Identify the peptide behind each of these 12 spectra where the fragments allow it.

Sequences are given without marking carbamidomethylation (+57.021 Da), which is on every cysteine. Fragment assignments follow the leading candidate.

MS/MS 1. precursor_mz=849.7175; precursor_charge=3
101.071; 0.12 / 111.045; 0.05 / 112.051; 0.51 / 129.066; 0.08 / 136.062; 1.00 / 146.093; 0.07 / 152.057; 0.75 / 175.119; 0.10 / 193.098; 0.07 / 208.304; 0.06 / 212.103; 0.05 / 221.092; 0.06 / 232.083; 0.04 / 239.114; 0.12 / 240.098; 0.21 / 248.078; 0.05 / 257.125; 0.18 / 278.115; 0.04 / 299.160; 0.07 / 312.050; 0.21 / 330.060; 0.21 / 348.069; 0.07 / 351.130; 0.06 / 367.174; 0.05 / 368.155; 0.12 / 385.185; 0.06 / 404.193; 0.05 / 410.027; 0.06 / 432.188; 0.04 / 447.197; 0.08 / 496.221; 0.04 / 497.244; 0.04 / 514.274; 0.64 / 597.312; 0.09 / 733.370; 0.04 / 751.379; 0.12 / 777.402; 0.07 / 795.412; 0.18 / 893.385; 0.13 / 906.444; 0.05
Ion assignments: nothing assigned
Proposed peptide: unknown

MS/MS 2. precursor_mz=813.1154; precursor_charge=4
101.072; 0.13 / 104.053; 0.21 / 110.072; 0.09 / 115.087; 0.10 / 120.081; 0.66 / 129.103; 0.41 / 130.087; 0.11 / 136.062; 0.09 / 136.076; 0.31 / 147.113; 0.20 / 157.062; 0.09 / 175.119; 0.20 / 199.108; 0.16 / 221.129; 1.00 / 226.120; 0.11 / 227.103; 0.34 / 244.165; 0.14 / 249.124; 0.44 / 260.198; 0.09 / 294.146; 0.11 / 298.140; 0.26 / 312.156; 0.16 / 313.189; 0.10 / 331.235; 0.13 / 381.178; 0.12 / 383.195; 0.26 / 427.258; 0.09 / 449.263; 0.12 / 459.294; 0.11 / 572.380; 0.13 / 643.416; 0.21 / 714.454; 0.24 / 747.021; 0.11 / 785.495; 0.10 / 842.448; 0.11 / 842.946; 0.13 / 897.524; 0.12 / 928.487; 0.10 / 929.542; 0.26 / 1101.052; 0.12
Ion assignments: nothing assigned
Proposed peptide: no peptide assigned

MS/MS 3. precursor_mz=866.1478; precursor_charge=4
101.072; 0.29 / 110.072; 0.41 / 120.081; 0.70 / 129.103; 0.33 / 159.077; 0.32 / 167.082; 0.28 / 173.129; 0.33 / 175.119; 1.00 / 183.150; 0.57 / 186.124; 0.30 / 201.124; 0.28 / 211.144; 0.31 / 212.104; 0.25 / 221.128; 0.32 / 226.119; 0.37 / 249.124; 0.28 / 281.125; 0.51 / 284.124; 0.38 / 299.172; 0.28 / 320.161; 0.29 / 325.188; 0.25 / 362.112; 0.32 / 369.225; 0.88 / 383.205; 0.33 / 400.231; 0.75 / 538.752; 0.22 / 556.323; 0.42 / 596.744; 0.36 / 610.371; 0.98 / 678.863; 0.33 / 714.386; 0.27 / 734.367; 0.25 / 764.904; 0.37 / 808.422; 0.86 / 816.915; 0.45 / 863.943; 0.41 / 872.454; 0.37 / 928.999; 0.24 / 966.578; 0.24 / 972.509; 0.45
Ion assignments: nothing assigned
Proposed peptide: not identified

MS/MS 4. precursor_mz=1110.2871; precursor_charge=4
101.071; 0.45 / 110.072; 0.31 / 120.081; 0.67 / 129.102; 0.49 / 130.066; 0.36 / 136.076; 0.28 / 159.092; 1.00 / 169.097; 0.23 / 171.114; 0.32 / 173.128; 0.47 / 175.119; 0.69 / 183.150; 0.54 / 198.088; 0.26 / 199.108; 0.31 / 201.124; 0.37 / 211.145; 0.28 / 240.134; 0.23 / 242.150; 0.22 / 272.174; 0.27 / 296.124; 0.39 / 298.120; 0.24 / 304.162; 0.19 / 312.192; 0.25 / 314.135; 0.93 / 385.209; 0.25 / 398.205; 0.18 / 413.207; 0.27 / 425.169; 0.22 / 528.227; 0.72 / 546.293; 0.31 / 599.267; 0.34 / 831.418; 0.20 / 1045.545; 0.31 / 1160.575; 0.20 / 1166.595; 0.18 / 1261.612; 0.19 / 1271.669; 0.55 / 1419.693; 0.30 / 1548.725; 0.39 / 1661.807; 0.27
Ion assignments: nothing assigned
Proposed peptide: no reliable match

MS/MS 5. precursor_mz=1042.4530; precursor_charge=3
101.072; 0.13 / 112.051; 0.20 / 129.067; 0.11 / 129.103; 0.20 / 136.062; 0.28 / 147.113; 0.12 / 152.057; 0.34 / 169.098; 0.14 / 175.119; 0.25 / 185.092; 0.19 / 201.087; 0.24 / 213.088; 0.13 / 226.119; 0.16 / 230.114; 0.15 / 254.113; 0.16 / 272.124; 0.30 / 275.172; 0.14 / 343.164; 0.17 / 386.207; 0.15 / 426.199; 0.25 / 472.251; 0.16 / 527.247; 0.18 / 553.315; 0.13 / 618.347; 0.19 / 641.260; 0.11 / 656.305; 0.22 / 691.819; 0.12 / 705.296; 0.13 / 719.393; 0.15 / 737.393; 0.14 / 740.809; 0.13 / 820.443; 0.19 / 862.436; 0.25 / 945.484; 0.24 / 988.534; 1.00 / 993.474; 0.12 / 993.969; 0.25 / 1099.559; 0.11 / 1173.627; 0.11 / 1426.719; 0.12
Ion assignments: nothing assigned
Proposed peptide: unknown

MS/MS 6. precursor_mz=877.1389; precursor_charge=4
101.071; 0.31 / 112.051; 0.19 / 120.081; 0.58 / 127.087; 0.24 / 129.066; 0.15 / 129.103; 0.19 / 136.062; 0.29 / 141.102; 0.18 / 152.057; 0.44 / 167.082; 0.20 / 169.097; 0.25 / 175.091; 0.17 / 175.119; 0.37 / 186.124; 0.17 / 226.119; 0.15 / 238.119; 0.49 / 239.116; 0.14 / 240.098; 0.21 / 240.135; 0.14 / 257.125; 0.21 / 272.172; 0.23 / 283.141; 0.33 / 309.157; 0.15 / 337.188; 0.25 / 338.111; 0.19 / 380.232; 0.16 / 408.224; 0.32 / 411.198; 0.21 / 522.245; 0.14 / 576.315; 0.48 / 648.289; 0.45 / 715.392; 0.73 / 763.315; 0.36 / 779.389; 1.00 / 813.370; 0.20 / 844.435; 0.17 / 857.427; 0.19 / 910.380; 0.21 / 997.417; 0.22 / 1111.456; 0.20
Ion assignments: nothing assigned
Proposed peptide: no confident match

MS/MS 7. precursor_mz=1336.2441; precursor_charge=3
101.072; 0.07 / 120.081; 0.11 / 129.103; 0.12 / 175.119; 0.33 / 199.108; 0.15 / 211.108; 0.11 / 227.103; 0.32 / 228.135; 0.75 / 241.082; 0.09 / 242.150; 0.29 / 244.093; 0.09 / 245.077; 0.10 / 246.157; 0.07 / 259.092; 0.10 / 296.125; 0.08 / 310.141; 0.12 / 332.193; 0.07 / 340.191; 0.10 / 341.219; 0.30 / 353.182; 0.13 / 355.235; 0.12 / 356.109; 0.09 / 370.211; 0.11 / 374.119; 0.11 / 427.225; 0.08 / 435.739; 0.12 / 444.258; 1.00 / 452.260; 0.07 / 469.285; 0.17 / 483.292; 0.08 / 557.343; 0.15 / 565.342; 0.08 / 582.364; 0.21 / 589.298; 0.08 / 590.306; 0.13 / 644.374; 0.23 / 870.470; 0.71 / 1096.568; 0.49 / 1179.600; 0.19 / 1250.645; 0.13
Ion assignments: nothing assigned
Proposed peptide: unknown

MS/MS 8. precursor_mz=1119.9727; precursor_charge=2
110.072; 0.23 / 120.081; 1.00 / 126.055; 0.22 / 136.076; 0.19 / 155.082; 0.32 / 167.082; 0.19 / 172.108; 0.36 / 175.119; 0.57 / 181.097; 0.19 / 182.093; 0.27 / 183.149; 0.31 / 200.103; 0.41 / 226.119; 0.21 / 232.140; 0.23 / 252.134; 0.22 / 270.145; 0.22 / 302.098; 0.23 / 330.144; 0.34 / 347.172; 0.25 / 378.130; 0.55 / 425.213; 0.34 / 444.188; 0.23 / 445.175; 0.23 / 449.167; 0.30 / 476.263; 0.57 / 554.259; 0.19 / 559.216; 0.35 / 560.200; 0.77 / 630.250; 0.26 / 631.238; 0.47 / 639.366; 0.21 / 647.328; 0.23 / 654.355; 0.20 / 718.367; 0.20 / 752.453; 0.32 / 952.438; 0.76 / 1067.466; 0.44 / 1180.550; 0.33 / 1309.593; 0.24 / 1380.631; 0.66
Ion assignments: 120.081 is imm F, 560.200 is b5-NH3, 952.438 is y8-H3PO4, 1380.631 is y12-H3PO4, 175.119 is y1, 378.130 is internal-FDD, 631.238 is b6-NH3, 1067.466 is y9-H3PO4, 200.103 is b2, 172.108 is a2, 559.216 is b5-H2O, 330.144 is b3-NH3, 425.213 is y3, 1180.550 is y10-H3PO4, 449.167 is internal-AFDD, 182.093 is b2-H2O, 630.250 is b6-H2O, 347.172 is b3, 1309.593 is y11-H3PO4, 444.188 is b4-H2O, 302.098 is internal-DDA, 445.175 is b4-NH3, 554.259 is y4, 136.076 is imm Y
Proposed peptide: QAFDDAIAELDSLS(+79.97)EESYR - 0.60 / QAFDDAIAELDS(+79.97)LSEESYR - 0.35
The peaks do not settle the modification site.

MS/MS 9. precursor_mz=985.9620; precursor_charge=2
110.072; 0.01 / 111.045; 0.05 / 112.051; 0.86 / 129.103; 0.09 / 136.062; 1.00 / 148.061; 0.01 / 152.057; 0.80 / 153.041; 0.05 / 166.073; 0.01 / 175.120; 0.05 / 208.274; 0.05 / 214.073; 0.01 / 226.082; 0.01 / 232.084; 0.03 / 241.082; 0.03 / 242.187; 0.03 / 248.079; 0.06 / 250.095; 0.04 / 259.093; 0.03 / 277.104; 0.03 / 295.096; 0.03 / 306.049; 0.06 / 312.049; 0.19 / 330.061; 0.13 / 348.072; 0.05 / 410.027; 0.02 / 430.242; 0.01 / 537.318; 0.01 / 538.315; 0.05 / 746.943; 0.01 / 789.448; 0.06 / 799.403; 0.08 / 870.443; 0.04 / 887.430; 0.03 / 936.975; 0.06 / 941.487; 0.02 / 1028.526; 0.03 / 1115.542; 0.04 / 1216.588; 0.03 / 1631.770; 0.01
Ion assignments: nothing assigned
Proposed peptide: unknown

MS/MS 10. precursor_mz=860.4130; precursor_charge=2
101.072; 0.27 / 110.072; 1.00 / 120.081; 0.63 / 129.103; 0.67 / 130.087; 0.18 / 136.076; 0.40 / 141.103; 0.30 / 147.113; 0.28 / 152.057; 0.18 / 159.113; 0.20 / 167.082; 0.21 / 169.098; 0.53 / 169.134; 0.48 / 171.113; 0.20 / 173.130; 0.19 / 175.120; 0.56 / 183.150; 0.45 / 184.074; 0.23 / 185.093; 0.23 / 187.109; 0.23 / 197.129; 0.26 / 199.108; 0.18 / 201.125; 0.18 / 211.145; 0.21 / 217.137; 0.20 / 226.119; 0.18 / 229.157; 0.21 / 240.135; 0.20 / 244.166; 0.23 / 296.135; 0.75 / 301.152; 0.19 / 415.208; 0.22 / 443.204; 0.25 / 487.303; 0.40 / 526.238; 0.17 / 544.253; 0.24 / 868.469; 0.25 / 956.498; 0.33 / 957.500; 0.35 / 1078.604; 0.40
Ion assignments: nothing assigned
Proposed peptide: unassigned

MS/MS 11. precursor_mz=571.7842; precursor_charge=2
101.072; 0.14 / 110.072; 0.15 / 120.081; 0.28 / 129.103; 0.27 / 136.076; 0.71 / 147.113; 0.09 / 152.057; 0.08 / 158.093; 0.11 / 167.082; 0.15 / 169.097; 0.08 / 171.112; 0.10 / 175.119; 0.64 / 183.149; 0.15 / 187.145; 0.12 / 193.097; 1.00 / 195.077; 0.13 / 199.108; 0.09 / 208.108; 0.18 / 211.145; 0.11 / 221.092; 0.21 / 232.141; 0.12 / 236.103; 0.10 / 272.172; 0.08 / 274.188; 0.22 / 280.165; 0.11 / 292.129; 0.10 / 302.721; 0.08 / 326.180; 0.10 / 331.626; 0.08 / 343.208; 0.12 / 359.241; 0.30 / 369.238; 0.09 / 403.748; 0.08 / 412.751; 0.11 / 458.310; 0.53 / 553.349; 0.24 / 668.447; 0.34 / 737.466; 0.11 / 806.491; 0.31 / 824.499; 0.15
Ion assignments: 193.097 is a2, 136.076 is imm Y, 175.119 is y1, 458.310 is y4, 668.447 is y6, 359.241 is y3, 221.092 is b2, 183.149 is internal-PI-CO, 824.499 is y8-H3PO4, 737.466 is y7-H3PO4, 412.751 is y8-H3PO4++, 158.093 is y1-NH3, 211.145 is internal-PI, 171.112 is internal-VA, 369.238 is y7-H3PO4++
Proposed peptide: GYSS(+79.97)PIVALR - 0.98

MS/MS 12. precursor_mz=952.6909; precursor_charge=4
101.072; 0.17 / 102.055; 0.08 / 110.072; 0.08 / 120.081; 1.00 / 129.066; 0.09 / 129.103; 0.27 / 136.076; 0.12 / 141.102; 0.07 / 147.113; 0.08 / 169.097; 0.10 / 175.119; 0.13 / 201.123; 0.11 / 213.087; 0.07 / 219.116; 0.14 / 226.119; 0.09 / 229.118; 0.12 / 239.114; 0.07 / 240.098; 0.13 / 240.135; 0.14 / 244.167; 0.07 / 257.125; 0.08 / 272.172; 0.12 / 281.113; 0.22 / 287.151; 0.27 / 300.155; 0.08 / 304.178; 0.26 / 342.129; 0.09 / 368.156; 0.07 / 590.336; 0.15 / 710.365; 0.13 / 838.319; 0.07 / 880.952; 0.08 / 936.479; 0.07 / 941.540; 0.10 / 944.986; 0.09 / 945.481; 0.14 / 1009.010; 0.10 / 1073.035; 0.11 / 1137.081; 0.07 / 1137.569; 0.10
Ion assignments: nothing assigned
Proposed peptide: not identified

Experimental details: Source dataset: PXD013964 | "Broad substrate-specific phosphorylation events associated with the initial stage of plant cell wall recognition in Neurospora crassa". Taxonomy: Neurospora crassa. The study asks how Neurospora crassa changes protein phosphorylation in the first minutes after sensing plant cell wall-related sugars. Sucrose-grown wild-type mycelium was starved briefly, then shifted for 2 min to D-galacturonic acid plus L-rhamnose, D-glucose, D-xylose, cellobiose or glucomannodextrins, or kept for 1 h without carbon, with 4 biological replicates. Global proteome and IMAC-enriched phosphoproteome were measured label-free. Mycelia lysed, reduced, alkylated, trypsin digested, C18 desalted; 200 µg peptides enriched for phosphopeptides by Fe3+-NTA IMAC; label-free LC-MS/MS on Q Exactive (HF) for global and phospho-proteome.